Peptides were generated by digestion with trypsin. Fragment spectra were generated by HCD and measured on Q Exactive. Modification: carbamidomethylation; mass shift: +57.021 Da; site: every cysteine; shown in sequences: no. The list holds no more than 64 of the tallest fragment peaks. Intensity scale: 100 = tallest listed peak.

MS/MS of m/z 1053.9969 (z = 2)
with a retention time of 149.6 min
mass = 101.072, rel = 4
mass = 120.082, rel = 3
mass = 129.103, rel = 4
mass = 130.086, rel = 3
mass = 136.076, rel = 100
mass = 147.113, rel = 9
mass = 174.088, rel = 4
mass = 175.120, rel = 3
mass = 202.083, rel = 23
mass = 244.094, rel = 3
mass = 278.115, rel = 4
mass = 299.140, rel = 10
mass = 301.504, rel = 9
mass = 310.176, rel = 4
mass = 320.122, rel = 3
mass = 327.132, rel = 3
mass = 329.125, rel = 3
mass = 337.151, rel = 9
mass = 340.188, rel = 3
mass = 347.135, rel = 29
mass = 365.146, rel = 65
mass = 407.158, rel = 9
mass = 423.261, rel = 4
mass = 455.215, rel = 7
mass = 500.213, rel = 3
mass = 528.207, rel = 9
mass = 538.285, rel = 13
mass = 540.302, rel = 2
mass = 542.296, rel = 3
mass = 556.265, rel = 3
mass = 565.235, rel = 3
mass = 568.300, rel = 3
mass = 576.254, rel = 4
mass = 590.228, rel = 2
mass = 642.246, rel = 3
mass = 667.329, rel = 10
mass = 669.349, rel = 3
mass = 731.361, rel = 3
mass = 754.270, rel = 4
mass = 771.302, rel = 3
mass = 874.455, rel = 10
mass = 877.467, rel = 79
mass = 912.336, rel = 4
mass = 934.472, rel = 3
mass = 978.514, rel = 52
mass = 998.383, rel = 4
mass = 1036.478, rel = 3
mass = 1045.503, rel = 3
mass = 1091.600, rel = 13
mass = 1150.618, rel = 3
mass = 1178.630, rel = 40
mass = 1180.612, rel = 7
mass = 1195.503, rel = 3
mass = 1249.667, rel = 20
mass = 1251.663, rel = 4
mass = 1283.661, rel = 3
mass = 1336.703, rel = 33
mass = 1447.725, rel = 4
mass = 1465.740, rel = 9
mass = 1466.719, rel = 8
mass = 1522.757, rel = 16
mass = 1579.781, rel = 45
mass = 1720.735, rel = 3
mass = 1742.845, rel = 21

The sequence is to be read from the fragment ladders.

The precursor at m/z 1053.9969, charge 2+, has a neutral mass of 2105.979 Da.

The y series goes from the C-terminus, and its starting value is water plus a proton (19.018):
y1 147.113: +128.095 = K
y2 310.176: +163.063 = Y
y3 423.261: +113.085 = L/I
y4 538.285: +115.024 = D
y5 667.329: +129.044 = E
y7 877.467: +210.138 = a gap that may be L/I + P (this step gives no order)
y8 978.514: +101.047 = T
y9 1091.600: +113.086 = L/I
y10 1178.630: +87.030 = S
y11 1249.667: +71.037 = A
y12 1336.703: +87.036 = S
y13 1465.740: +129.037 = E
y14 1522.757: +57.017 = G
y15 1579.781: +57.024 = G
y16 1742.845: +163.064 = Y
From the last y ion to the whole peptide (MH+): 364.14 = a gap of unknown composition

b series, read from the N-terminus, starting from a proton (1.007):
b2 202.083: +201.076 = a gap that may be N + S (this step gives no order)
b3 365.146: +163.063 = Y
b4 528.207: +163.061 = Y
b? 642.246: +114.039 = perhaps N, or G + G
b? 771.302: +129.056 = E

Sequence with mass gaps: [gap 201.076]YYGGESASLT[gap 210.138]EDLYK. Mass does not tell L from I, so L stands for either.

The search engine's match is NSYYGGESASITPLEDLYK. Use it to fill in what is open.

NS accounts for the 201.076 gap (calc. 201.075).
PL accounts for the 210.138 gap (calc. 210.137).
Total: 2105.979 Da calculated, 2105.979 Da from the precursor.

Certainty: almost certain
Annotation: immonium Y (136.076), y7 (877.467), b3 (365.146), y8 (978.514), y15 (1579.781), y10 (1178.630), y12 (1336.703), b3-H2O (347.135), b2 (202.083), y16 (1742.845), y11 (1249.667), y14 (1522.757), y9 (1091.600), y4 (538.285), YY-CO internal (299.140), y5 (667.329), a3 (337.151), y1 (147.113), YGGE internal (407.158), b4 (528.207), y13 (1465.740), PLED internal (455.215), a2 (174.088), y2 (310.176), b7-NH3 (754.270), y1-H2O (129.103), b10-H2O (998.383), y13-H2O (1447.725), b9-NH3 (912.336), y3 (423.261), YGG internal (278.115), YY internal (327.132), PLEDLY internal (731.361), y1-NH3 (130.086), a4 (500.213), PLEDL internal (568.300), PLE internal (340.188), b7 (771.302), b6 (642.246), GGE internal (244.094)